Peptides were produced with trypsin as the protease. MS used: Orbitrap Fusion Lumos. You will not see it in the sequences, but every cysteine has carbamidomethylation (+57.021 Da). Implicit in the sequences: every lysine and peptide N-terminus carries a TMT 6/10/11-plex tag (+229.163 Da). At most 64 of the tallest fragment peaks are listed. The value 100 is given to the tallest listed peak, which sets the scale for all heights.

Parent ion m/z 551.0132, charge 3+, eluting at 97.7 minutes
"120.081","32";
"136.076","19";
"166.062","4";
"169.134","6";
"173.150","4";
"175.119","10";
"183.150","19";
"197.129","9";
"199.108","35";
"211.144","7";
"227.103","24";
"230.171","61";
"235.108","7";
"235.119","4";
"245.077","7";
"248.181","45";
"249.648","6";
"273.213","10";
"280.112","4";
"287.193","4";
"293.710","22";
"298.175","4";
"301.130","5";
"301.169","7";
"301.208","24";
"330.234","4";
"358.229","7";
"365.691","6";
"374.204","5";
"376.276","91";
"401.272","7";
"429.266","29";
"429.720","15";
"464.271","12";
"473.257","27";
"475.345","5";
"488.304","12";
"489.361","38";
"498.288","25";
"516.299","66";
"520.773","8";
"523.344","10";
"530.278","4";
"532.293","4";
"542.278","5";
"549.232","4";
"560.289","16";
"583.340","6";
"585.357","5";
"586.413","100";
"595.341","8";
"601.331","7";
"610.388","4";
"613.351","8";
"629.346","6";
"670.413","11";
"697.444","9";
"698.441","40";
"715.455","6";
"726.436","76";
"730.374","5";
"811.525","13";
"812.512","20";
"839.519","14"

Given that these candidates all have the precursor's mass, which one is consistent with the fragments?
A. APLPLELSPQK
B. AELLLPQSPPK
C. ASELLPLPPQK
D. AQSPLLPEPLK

AQSPLLPEPLK, option D.

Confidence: 0.99
Identified fragments:
586.413: y3+
376.276: y1+
726.436: b5+
516.299: b3+
230.171: tag ion
698.441: a5+
489.361: y2+
199.108: internal PE-CO
429.266: b2+
498.288: b3-H2O+
227.103: internal PE
301.208: b1+
293.710: y3++
812.512: y5+
183.150: internal PL-CO
839.519: b6+
811.525: a6+
488.304: a3+
273.213: a1+
697.444: y4-H2O+
595.341: b4-H2O+
613.351: b4+
211.144: internal PL
401.272: a2+
358.229: y4++
715.455: y4+
585.357: a4+
298.175: internal SPL